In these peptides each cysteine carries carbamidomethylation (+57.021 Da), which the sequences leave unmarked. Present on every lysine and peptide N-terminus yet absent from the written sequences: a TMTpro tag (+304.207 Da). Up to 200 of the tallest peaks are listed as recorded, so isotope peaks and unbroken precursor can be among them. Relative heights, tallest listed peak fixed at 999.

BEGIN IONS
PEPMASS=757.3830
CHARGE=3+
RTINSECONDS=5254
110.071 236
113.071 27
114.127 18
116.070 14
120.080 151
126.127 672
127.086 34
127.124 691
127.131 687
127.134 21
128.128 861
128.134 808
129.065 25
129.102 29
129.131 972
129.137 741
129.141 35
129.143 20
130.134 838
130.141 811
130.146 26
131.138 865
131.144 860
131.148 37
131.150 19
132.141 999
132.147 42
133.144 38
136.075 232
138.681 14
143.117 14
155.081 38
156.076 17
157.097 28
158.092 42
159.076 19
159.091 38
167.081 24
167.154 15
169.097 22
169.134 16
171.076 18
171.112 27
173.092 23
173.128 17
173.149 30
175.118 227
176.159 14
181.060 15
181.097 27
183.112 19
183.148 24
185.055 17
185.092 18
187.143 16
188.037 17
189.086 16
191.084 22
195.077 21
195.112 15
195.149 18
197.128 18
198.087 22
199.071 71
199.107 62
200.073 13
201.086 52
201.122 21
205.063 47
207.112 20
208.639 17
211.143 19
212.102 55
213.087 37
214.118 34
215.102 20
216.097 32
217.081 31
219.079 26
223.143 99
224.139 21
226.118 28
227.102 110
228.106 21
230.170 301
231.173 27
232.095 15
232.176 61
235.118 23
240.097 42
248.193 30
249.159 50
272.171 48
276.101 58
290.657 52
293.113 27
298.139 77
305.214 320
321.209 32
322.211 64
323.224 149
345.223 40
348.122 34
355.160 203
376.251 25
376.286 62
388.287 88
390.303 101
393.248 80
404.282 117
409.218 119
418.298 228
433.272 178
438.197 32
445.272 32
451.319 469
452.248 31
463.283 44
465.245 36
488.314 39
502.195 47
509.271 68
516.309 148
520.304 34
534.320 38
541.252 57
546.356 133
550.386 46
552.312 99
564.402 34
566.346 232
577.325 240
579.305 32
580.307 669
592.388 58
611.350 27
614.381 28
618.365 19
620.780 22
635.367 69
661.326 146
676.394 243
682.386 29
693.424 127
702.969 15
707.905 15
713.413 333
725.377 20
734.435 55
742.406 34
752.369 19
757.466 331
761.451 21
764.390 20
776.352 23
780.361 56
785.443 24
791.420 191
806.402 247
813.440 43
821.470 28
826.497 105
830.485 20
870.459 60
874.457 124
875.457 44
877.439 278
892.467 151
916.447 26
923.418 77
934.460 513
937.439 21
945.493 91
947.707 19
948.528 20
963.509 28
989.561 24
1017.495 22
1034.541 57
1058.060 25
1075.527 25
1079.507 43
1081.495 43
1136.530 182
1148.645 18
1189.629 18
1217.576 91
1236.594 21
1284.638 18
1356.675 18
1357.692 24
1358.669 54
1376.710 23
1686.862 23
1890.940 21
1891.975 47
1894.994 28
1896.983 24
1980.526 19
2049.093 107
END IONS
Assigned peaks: y1 (451.319), y2 (566.346), y3 (713.413), y4 (826.497), y5 (989.561), y7 (1189.629), b1 (452.248), b2 (509.271), b3 (580.307), b5 (806.402), b6 (877.439), b7 (934.460), b8 (1081.495), b2-CH4SO (445.272), b3-CH4SO (516.309), b5-CH4SO (742.406), b6-CH4SO (813.440), b7-CH4SO (870.459), b7-H2O (916.447), b8-CH4SO (1017.495), b10-CH4SO (1217.576), a3 (552.312), internal GAP (226.118), internal AGM[Oxidation] (276.101), internal APE (298.139), internal M[Oxidation]AE (348.122), internal GAPE (355.160), internal PEAGM[Oxidation] (502.195), F immonium (120.080), Y immonium (136.075), whole tag (305.214), tag reporter (126.127), tag reporter (127.124), tag reporter (127.131), tag reporter (127.134), tag reporter (128.128), tag reporter (128.134), tag reporter (129.131), tag reporter (129.137), tag reporter (129.141), tag reporter (129.143), tag reporter (130.134), tag reporter (130.141), tag reporter (130.146), tag reporter (131.138), tag reporter (131.144), tag reporter (131.148), tag reporter (131.150), tag reporter (132.141), tag reporter (132.147), tag reporter (133.144)
Suggested sequence: M[Oxidation]GAPEAGM[Oxidation]AEYLFDK
Chance of being right: 99%
Not ruled out: none in contention
Mods: oxidation on M1 and oxidation on M8
Theoretical neutral mass: 2269.1256 Da
Matched intensity: 65%
Backbone bonds with an ion: 12 of 14
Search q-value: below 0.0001
Source protein: Ferritin heavy chain (Fth1, P09528)
Location: 159-173
Protein's organism: Mus musculus

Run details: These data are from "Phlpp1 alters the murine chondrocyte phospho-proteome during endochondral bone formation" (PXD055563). Origin (species): Mus musculus. Sample conditions: material: chondrocytes; extract: total protein (unenriched); fraction: 09. Digested with trypsin. Mass spectrometer: Orbitrap Fusion Lumos.